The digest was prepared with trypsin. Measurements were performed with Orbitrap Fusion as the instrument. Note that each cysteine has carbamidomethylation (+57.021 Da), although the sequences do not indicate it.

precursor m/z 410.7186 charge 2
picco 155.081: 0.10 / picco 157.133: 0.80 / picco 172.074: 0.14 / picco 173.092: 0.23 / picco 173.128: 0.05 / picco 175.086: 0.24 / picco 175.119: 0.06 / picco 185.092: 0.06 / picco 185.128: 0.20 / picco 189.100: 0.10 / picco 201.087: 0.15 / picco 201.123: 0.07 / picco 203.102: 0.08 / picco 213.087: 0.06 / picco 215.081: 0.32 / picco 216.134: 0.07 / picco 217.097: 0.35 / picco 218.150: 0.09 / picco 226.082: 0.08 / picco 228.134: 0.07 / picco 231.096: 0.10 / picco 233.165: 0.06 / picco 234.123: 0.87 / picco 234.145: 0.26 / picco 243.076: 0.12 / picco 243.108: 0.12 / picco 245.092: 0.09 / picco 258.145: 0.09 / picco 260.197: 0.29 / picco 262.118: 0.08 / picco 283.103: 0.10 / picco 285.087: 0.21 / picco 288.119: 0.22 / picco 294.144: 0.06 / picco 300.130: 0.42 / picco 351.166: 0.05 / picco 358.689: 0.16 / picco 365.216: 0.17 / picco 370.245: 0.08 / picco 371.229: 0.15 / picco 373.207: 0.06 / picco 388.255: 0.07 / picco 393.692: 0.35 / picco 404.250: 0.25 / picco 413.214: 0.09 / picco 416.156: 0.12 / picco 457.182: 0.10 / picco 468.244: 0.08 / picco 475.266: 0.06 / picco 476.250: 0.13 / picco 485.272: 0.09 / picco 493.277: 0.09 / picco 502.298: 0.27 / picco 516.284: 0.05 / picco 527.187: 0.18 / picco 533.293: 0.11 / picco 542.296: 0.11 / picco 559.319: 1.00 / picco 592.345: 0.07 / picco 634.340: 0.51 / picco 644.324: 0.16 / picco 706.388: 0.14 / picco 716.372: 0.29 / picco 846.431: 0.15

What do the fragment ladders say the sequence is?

A precursor at m/z 410.7186 with charge 2+ means a neutral mass of 819.423 Da.

y ions in order from the C-terminus, measured from water plus a proton (19.018):
y2 260.197: +241.179 = a gap (could be K + L/I, in either order)
y3 388.255: +128.058 = Q
y4 502.298: +114.043 = N
y5 559.319: +57.021 = G
y6 706.388: +147.069 = F
Gap from the last y ion to MH+: 114.04 = N

What the steps support is NFGNQ[gap 241.179]; they leave the rest open.

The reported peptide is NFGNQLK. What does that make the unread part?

LK accounts for the 241.179 gap (calc. 241.179).
Its calculated mass is 819.424 Da, and the precursor gives 819.423.

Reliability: 0.99
Labelled peaks:
mz,ion
260.197,y_2+
388.255,y_3+
502.298,y_4+
559.319,y_5+
706.388,y_6+
262.118,b_2+
370.245,y_3-H2O+
371.229,y_3-NH3+
485.272,y_4-NH3+
542.296,y_5-NH3+
245.092,b_2-NH3+
416.156,b_4-NH3+
234.123,a_2+
300.130,int(GNQ)
413.214,int(GNQL)